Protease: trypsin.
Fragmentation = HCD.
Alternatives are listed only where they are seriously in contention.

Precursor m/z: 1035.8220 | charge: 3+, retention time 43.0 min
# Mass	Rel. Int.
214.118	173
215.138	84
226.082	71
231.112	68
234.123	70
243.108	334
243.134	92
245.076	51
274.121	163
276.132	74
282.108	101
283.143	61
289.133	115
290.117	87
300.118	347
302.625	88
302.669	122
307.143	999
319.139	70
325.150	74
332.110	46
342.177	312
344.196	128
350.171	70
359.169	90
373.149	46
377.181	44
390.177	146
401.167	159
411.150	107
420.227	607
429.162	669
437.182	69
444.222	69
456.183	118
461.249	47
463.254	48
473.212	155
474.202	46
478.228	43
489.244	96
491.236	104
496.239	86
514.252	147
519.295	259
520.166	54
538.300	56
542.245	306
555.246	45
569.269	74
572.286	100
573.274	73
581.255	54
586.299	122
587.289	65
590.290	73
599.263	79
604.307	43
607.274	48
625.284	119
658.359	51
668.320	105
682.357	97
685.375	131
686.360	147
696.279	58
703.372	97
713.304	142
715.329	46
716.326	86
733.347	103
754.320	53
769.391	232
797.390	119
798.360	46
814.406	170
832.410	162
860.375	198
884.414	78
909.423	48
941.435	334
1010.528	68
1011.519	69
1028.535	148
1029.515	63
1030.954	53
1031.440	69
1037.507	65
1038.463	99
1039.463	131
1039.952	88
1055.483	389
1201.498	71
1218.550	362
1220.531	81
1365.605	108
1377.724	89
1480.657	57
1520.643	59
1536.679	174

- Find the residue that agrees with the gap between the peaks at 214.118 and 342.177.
  The separation is 128.059, consistent with glutamine (Q) at residue mass 128.059.

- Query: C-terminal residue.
  It is lysine (K).

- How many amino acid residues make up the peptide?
  The peptide is 27 residues long.

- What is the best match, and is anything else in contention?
  VNQFTLEPVPSDEIGNFYNGDSYVIC(cam)K
Confidence in the match: 99%

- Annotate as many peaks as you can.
  214.118 [b_2+] | 215.138 [int. TL] | 243.108 [int. NQ] | 243.134 [int. LE] | 245.076 [int. DE] | 274.121 [int. IC(cam)] | 276.132 [int. QF] | 282.108 [int. PSD-H2O] | 289.133 [y_2-H2O+] | 290.117 [y_2-NH3+] | 300.118 [int. PSD] | 307.143 [y_2+] | 319.139 [int. GNF] | 325.150 [b_3-NH3+] | 332.110 [int. SDE] | 342.177 [b_3+] | 350.171 [int. SYV] | 359.169 [int. QFT-H2O] | 377.181 [int. QFT] | 390.177 [int. NQF] | 420.227 [y_3+] | 429.162 [int. PSDE] | 461.249 [a_4+] | 463.254 [int. SYVI] | 489.244 [b_4+] | 496.239 [int. PVPSD] | 519.295 [y_4+] | 542.245 [int. PSDEI] | 572.286 [b_5-H2O+] | 573.274 [b_5-NH3+] | 590.290 [b_5+] | 599.263 [int. PSDEIG] | 625.284 [int. PVPSDE] | 682.357 [y_5+] | 685.375 [b_6-H2O+] | 686.360 [b_6-NH3+] | 703.372 [b_6+] | 769.391 [y_6+] | 814.406 [b_7-H2O+] | 832.410 [b_7+] | 884.414 [y_7+] | 941.435 [y_8+] | 1010.528 [b_9-H2O+] | 1011.519 [b_9-NH3+] | 1028.535 [b_9+] | 1030.954 [y_18-NH3++] | 1038.463 [y_9-NH3+] | 1039.463 [y_18++] | 1055.483 [y_9+] | 1201.498 [y_10-NH3+] | 1218.550 [y_10+] | 1365.605 [y_11+] | 1536.679 [y_13+]

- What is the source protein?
  Actin modulator protein (EmuJ_000882500, A0A068Y8T5), residues 97 to 123 (not unique: other genes encoding it, 1).

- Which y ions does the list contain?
  y2, y3, y4, y5, y6, y7, y8, y9, y10, y11, y13 and y18.

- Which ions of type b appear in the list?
  b2, b3, b4, b5, b6, b7 and b9.

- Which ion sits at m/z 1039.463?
  m/z 1039.463 is identified as y_18++, representing the last 18 residues (PSDEIGNFYNGDSYVICK), charge 2+.